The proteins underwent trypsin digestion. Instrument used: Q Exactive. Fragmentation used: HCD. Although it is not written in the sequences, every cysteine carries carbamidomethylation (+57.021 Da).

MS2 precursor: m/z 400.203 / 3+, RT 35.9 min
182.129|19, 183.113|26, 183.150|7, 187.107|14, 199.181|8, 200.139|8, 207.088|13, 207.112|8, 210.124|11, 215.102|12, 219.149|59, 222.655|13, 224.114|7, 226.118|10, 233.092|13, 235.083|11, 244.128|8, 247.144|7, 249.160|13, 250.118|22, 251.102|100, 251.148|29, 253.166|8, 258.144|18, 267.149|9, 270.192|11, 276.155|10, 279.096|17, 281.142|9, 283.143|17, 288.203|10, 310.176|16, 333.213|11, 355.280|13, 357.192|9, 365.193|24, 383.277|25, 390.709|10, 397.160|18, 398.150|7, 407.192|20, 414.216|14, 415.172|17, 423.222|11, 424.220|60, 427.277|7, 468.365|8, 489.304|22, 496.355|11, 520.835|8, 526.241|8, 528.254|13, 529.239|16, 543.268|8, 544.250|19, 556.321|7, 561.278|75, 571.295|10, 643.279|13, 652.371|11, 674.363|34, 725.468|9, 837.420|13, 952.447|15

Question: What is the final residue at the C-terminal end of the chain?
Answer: Lysine, i.e. K.

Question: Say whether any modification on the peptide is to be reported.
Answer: No modification to report.

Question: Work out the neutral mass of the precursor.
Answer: First m/z − 1.00728, then × 3: 1197.587 Da.

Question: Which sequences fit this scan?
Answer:
1) FVDYIHNYK | 99%

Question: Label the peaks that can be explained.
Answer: a2 219.149, b2 247.144, y4^2 281.142, y2 310.176, int(IHN) 365.193, y3-NH3 407.192, int(YIH) 414.216, int(HNY) 415.172, y3 424.220, int(YIHN) 528.254, int(DYIH) 529.239, y4-H2O 543.268, y4-NH3 544.250, y4 561.278, y5 674.363, y6 837.420, y7 952.447